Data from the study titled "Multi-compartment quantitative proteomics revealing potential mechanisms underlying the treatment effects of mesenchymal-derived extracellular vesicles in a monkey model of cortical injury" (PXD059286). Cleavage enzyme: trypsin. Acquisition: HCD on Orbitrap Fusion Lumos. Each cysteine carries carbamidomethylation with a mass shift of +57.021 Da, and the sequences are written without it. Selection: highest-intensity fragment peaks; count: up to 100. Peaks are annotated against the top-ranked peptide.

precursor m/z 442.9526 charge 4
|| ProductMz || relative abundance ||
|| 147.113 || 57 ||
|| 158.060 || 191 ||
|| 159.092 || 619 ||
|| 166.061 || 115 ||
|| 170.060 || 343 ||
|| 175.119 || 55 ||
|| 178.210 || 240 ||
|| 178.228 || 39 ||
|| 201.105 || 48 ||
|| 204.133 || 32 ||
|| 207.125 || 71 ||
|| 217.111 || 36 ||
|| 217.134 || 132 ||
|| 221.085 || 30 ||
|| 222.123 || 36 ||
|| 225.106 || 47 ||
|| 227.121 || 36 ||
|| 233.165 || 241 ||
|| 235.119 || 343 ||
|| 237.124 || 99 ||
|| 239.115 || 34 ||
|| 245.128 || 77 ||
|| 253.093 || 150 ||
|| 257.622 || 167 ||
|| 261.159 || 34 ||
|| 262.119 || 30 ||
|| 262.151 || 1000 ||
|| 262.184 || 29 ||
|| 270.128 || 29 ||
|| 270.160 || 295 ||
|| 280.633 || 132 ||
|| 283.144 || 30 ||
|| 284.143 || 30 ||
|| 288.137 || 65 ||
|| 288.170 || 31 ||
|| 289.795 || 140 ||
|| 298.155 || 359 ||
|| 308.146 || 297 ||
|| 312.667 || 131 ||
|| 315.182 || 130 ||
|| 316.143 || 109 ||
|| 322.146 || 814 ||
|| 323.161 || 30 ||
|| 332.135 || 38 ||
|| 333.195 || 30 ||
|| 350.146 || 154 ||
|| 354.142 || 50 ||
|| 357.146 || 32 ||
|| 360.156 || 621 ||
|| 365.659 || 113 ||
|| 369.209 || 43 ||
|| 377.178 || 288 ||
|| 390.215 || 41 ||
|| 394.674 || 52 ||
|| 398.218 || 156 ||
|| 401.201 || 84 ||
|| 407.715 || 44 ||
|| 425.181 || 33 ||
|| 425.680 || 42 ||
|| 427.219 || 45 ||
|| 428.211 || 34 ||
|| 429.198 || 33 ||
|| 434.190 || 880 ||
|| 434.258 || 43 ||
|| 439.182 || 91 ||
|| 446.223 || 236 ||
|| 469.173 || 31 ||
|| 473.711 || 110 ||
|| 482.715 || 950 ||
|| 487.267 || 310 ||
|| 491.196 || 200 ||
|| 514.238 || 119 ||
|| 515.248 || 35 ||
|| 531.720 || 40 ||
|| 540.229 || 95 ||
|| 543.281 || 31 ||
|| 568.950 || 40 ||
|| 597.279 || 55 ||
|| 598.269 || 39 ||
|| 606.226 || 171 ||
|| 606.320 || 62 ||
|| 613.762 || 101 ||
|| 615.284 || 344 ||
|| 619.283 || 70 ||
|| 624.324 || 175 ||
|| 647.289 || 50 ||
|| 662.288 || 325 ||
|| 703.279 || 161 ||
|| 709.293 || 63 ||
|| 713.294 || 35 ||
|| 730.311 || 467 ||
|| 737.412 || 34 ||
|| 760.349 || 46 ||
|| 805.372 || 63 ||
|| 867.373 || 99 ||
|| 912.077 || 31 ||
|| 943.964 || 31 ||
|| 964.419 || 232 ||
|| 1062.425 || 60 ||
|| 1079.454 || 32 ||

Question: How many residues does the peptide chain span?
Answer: It has 14 residues.

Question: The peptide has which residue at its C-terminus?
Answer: Arginine (R).

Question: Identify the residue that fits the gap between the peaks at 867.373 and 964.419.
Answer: The gap amounts to 97.046; the matching residue is proline (P) at residue mass 97.053.

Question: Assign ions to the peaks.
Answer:
immonium W 159.09
y1 175.12
internal PH-CO 207.13
internal PH 235.12
internal TH 239.12
y2-NH3 245.13
internal HD 253.09
y4^2 257.62
y2 262.15
y7^3 289.80
b2-NH3 298.16
y5^2 308.15
b2 315.18
y8^3 322.15
internal DPH 350.15
internal HDT 354.14
y6-NH3^2 357.15
y3-NH3 360.16
y6^2 365.66
y3 377.18
b6-NH3^2 394.67
y7-H2O^2 425.18
y7-NH3^2 425.68
b3-H2O 428.21
b3-NH3 429.20
y7^2 434.19
b3 446.22
y8-H2O^2 473.71
y8^2 482.72
internal MPFD 491.20
y4 514.24
y9-NH3^2 531.72
y9^2 540.23
b4 543.28
y5-H2O 597.28
y10^2 613.76
y5 615.28
b10-H2O^2 619.28
y11^2 662.29
internal PHDTHD 703.28
internal PFDPHD 709.29
y6 730.31
b6 805.37
y7 867.37
y8 964.42
y9-NH3 1062.43
y9 1079.45

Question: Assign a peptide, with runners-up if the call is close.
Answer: WKMPFDPHDTHDSR (prob. 0.99)

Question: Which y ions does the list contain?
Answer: y1, y2, y3, y4, y5, y6, y7, y8, y9, y10 and y11.

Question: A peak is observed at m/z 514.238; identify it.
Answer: Ion y4 is the peak at m/z 514.238: the last 4 residues (HDSR), charge 1+.

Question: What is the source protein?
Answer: Serpin domain-containing protein (EGK_18506, A0A5K1UMZ5), residues 242 to 255 (shared; other genes: 1).